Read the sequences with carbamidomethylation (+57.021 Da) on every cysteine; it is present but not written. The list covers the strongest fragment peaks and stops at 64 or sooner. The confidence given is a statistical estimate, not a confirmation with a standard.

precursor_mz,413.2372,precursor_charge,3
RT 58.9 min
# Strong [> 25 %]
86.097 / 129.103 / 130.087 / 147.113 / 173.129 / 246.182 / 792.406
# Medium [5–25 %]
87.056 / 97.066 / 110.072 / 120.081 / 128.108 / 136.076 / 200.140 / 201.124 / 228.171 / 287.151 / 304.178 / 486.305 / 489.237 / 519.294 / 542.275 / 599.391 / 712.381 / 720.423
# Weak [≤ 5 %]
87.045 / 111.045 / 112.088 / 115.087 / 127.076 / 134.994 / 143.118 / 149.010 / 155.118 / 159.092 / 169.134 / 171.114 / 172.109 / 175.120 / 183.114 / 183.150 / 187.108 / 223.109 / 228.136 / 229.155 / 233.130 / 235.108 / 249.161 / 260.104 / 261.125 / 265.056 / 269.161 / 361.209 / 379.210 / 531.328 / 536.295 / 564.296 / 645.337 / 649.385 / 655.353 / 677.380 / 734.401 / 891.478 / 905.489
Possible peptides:
1) SLFRPYLDVK | 99%
PTMs: none; Error: +2.5 ppm; Intensity explained: 63%; Backbone bonds with an ion: 4 of 9; Measured neutral mass: 1236.690 Da; Residues the ladder does not order: S1-L2, F3-L7
Peak labels:
| m/z | ion |
|---|---|
| 86.097 | imm. L/I |
| 112.088 | imm. R-NH3 |
| 120.081 | imm. F |
| 129.103 | y1-H2O |
| 130.087 | y1-NH3 |
| 136.076 | imm. Y |
| 147.113 | y1 |
| 173.129 | a2 |
| 183.114 | b2-H2O |
| 201.124 | b2 |
| 228.171 | y2-H2O |
| 229.155 | y2-NH3 |
| 233.130 | internal PY-CO |
| 246.182 | y2 |
| 261.125 | internal PY |
| 304.178 | internal FR |
| 361.209 | y3 |
| 489.237 | internal PYLD |
| 519.294 | y8++ |
| 564.296 | internal FRPY |

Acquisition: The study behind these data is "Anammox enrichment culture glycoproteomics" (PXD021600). Organisms in this study: Candidatus Kuenenia stuttgartensis and Candidatus Brocadia sapporoensis. The sample: material: enrichment culture biomass. The protease used was trypsin. The mass spectrometer used was Q Exactive, with HCD as the fragmentation method.